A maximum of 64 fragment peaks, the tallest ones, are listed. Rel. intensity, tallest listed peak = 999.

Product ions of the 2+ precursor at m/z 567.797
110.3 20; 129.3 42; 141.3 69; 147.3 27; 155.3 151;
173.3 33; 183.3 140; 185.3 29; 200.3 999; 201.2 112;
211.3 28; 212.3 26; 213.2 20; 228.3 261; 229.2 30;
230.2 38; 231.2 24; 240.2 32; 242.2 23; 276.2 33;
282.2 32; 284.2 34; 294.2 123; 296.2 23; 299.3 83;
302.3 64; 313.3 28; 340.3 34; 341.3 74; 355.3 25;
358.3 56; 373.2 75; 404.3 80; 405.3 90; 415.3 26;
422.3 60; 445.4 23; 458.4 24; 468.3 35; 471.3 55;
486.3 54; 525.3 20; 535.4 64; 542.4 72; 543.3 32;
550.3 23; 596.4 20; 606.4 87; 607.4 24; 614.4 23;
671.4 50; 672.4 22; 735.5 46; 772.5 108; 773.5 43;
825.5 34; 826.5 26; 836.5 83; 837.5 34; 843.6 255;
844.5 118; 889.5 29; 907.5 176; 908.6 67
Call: NIATEALQM(+15.99)K
Certainty: very strong, 99%
Formula: C47H83N13O17S
Theoretical neutral mass: 1133.5751 Da
Backbone bonds with an ion: 8 of 9
Organism: Trypanosoma brucei
Neutral mass: 1133.579 Da
Order not shown by the fragments: N1-I2
Marked peaks:
110.3 20 <?>; 129.3 42 <?>; 141.3 69 <?>; 147.3 27 <y1>; 155.3 151 <?>;
173.3 33 <?>; 183.3 140 <?>; 185.3 29 <?>; 200.3 999 <a2>; 201.2 112 <?>;
211.3 28 <b2-NH3>; 212.3 26 <?>; 213.2 20 <?>; 228.3 261 <b2>; 229.2 30 <?>;
230.2 38 <?>; 231.2 24 <?>; 240.2 32 <?>; 242.2 23 <?>; 276.2 33 <y2-H2O>;
282.2 32 <b3-NH3>; 284.2 34 <?>; 294.2 123 <y2>; 296.2 23 <?>; 299.3 83 <b3>;
302.3 64 <?>; 313.3 28 <?>; 340.3 34 <?>; 341.3 74 <?>; 355.3 25 <?>;
358.3 56 <?>; 373.2 75 <?>; 404.3 80 <y3-H2O>; 405.3 90 <y3-NH3>; 415.3 26 <?>;
422.3 60 <y3>; 445.4 23 <?>; 458.4 24 <?>; 468.3 35 <?>; 471.3 55 <?>;
486.3 54 <?>; 525.3 20 <?>; 535.4 64 <y4>; 542.4 72 <?>; 543.3 32 <?>;
550.3 23 <?>; 596.4 20 <?>; 606.4 87 <y5>; 607.4 24 <y5+i>; 614.4 23 <?>;
671.4 50 <?>; 672.4 22 <?>; 735.5 46 <y6>; 772.5 108 <?>; 773.5 43 <?>;
825.5 34 <?>; 826.5 26 <?>; 836.5 83 <y7>; 837.5 34 <y7+i>; 843.6 255 <?>;
844.5 118 <?>; 889.5 29 <y8-H2O>; 907.5 176 <y8>; 908.6 67 <y8+i>

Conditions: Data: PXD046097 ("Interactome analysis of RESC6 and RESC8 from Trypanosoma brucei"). Sampled organism(s): Trypanosoma brucei. Experimental condition: strain: procyclic form 29-13; material: mitochondrial extract; extract: streptavidin pulldown of biotinylated proteins; genotype: RESC6-TurboID, RESC14 RNAi. Enzymatic digestion was performed using trypsin. Note that the data were acquired on Orbitrap Fusion Lumos with HCD fragmentation. Fragment masses are of low resolution, good to about 0.5 m/z.